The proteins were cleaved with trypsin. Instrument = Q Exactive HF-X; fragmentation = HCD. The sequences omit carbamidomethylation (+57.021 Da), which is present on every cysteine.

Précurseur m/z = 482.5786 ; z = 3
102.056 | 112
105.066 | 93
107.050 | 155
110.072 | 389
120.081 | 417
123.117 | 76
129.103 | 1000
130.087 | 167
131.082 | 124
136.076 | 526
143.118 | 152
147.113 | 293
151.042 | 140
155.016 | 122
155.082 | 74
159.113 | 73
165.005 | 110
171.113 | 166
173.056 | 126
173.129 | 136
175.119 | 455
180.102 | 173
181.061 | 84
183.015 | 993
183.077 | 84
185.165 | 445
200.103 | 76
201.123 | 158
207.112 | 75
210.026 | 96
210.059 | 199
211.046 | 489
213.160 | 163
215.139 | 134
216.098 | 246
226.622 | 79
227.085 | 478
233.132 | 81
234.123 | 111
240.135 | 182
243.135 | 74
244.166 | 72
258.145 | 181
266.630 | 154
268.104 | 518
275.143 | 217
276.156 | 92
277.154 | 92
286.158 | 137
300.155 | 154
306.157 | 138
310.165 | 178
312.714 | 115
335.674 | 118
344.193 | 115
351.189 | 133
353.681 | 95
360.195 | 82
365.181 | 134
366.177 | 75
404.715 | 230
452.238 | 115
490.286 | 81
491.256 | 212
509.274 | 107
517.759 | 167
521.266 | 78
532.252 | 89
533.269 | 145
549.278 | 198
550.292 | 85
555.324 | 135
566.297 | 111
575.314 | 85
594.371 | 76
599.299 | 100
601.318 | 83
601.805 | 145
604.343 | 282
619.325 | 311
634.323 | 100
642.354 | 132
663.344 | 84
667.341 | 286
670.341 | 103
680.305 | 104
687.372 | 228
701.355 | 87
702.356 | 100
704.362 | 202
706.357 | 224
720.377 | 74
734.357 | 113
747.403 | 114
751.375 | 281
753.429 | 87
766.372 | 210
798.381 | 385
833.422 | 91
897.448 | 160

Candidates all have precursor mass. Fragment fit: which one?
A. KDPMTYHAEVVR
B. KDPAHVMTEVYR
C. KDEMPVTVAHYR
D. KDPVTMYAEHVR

B: KDPAHVMTEVYR. Matching b and y ions: 2 for A, 9 for B, 2 for C and 2 for D.

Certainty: 0.99
Ions assigned:
mz,ion
175.119,y(1)
566.297,y(4)
667.341,y(5)
798.381,y(6)
897.448,y(7)
517.759,y(8)^2+
601.805,y(10)^2+
549.278,b(5)
275.143,b(5)^2+
532.252,b(5)-NH3
266.630,b(5)-NH3^2+
102.056,imm(E)
110.072,imm(H)
136.076,imm(Y)